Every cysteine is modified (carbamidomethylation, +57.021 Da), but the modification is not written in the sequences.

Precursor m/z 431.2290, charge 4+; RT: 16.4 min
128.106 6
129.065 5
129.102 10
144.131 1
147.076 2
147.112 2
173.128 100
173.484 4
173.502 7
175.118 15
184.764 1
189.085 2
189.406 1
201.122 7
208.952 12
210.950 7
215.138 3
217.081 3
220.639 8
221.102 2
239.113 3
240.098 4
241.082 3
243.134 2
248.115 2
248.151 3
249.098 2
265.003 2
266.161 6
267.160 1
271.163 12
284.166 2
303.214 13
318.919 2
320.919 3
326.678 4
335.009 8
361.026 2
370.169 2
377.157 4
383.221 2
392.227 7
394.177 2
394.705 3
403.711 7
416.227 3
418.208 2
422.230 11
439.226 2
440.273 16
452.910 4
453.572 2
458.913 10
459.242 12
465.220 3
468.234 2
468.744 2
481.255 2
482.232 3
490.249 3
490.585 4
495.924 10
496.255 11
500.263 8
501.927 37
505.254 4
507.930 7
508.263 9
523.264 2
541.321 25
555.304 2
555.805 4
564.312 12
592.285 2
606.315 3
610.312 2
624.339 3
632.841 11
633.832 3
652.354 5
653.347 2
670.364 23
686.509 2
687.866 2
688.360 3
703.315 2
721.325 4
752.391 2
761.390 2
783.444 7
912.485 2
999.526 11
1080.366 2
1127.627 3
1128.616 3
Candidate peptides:
1. SIEQHKSEIETHKR (confidence 0.99)
PTMs: none | Elemental formula: C72H120N24O25 | Monoisotopic mass: 1720.8856 Da | Backbone bonds with an ion: 11 of 13 | Protein match: Interferon-induced very large GTPase 1 (Gvin1, Q80SU7) | Protein positions: 1305-1318 | Measured neutral mass: 1720.887 Da
Labelled peaks:
a(2) 173.128
y(4) 541.321
y(5) 670.364
y(3) 440.273
y(1) 175.118
y(2) 303.214
y(9)^2 564.312
y(4)^2 271.163
y(8) 999.526
y(10)^3 422.230
y(10)^2 632.841
y(12)^3 M+1 508.263
y(8)^2 500.263
y(3)^2 220.639
b(2) 201.122
y(12)^3 507.930
y(6) 783.444
y(6)^2 392.227
internal HK 266.161
y(5)-18 652.354
y(9)-17^2 555.805
y(5)-18^2 326.678
internal SE 217.081
internal IE-28 215.138
y(11)-17^2 688.360
internal HKSE 482.232
internal TH 239.113
y(9) 1127.627
y(6)-18^2 383.221
internal TH-18 221.102
y(12)^2 761.390
y(7) 912.485
internal EQHK 523.264
internal QHKS 481.255
internal IE 243.134
y(11)-18^2 687.866
y(9)-18^2 555.304
y(12)-18^2 752.391
internal SE-28 189.085

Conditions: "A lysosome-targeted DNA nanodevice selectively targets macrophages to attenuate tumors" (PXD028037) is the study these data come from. Derived from Mus musculus. Protein digestion was performed with trypsin. The mass spectrometer used was Orbitrap Fusion Lumos, with HCD as the fragmentation method.